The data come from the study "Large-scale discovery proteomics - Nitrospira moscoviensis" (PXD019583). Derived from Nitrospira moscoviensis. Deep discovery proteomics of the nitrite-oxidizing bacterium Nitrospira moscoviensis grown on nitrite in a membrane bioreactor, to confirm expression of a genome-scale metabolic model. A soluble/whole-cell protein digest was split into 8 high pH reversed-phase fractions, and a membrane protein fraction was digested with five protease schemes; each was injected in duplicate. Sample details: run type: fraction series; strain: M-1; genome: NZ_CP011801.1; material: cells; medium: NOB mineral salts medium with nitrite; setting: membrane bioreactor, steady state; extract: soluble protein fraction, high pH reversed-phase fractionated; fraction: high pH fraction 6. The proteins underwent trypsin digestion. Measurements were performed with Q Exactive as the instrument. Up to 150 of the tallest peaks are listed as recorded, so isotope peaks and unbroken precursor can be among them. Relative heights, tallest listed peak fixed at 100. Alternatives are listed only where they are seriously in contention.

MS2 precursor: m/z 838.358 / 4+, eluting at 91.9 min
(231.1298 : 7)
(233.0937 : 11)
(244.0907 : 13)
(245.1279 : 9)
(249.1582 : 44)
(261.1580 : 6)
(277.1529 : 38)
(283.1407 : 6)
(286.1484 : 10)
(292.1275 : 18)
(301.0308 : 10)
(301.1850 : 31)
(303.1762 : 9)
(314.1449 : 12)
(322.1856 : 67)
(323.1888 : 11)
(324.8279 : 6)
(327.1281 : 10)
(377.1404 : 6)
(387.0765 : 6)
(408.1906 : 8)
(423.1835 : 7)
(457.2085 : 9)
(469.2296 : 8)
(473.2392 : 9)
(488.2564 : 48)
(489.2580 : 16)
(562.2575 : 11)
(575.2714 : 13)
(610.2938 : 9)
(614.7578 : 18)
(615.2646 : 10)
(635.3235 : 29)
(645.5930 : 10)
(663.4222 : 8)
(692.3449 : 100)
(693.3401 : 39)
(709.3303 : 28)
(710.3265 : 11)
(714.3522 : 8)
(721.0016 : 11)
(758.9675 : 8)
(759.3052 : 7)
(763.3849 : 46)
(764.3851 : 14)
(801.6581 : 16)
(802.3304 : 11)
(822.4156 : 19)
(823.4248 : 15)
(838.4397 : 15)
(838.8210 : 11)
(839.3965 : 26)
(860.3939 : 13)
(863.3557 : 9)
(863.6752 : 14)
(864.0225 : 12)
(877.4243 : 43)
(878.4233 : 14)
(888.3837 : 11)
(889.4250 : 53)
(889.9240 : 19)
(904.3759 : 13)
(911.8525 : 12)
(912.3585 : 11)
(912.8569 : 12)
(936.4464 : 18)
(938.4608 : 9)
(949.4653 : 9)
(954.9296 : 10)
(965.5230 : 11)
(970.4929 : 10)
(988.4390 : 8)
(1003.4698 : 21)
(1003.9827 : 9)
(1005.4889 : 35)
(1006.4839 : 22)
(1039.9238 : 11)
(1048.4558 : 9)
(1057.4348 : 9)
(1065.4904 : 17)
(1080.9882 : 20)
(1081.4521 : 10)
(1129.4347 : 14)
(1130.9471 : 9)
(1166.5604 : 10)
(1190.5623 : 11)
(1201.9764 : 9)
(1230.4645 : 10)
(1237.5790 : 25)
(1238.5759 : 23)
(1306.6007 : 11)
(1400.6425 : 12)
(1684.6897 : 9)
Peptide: KGNFDFINETAYQFGSMGDNAGANAGFGQQR + a calcium ion in place of two protons (+37.947 Da) (site open)
How sure: strong, 90%
Taxon: Nitrospira moscoviensis | Observed mass: 3349.403 Da
Explained peaks: 692.34 y6, 488.26 y4, 763.38 y7, 877.42 y8, 1005.49 y10, 635.32 y5, 709.33 b6, 1237.58 b11, 1238.58 b11 isotope, 1006.48 y10 isotope, 822.42 b7, 292.13 int(YQ), 936.45 b8, 1065.49 b9, 489.26 y4 isotope, 823.42 b7 isotope, 1129.43 b20-NH3²⁺, 878.42 y8 isotope, 764.39 y7 isotope, 860.39 y8-NH3, 575.27 b10-NH3²⁺, 244.09 int(NE), 314.14 int(GQQ), 1400.64 b12, 911.85 y18²⁺, 912.86 y18²⁺ 2nd isotope, 1190.56 y12, 912.36 y18²⁺ isotope, 562.26 b5, 286.15 y2-NH3, 1166.56 b10, 1057.43 y20²⁺, 1201.98 b22²⁺, 610.29 b11-H2O²⁺, 303.18 y2, 1048.46 b9-NH3, 988.44 y10-NH3, 283.14 b3-NH3, 261.16 int(FI)